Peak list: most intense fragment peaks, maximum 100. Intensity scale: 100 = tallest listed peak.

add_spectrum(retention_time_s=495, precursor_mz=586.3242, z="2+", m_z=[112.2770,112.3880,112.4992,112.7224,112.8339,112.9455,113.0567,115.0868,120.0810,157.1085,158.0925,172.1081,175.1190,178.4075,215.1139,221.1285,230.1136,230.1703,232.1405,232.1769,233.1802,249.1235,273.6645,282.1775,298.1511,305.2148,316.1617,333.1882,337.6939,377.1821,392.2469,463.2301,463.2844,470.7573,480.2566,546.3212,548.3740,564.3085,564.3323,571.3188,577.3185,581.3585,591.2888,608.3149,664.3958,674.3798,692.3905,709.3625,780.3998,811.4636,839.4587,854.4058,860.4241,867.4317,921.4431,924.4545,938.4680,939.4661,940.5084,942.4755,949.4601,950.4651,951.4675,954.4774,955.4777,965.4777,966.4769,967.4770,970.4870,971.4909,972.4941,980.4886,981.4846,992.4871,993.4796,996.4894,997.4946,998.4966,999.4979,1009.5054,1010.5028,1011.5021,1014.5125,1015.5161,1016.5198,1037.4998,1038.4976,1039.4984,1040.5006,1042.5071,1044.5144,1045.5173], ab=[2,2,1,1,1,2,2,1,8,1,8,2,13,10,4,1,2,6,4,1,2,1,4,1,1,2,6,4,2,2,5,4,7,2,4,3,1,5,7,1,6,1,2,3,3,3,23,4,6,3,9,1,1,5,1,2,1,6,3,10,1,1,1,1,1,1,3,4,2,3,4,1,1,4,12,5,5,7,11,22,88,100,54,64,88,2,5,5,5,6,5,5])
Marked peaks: {"120.0810": "Imm-F", "157.1085": "y1-H2O", "158.0925": "y1-NH3", "175.1190": "y1", "215.1139": "y2-NH3", "232.1405": "y2", "305.2148": "tag ion", "316.1617": "y3-NH3", "333.1882": "y3", "392.2469": "b1", "463.2301": "y4-NH3", "463.2844": "b2", "480.2566": "y4", "546.3212": "b3-H2O", "564.3323": "b3", "577.3185": "prec-H2O++", "591.2888": "y5-NH3", "608.3149": "y5", "664.3958": "a4", "674.3798": "b4-H2O", "692.3905": "b4", "709.3625": "y6", "780.3998": "y7", "811.4636": "a5", "839.4587": "b5", "940.5084": "b6"}
Assignment: [TMTpro]-SATQFTGR
Certainty: confident
Could also be: none close
Modifications: a TMTpro tag on the N-terminus
Elemental formula: C44[13C]7H83N13[15N]2O16
Calculated mass: 1170.6318 Da
Precursor error: +1.8 ppm
Cleavages seen: 7 of 7
Protein: NAD(P)H-hydrate epimerase (NAXE, Q8NCW5)
Taxon: Homo sapiens
Observed mass: 1170.634 Da
Stretches of unproven order: none

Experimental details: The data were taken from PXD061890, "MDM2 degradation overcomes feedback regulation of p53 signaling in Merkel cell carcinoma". The sample was prepared from Homo sapiens. For digestion, trypsin was used. Setup: Orbitrap Fusion Lumos, HCD.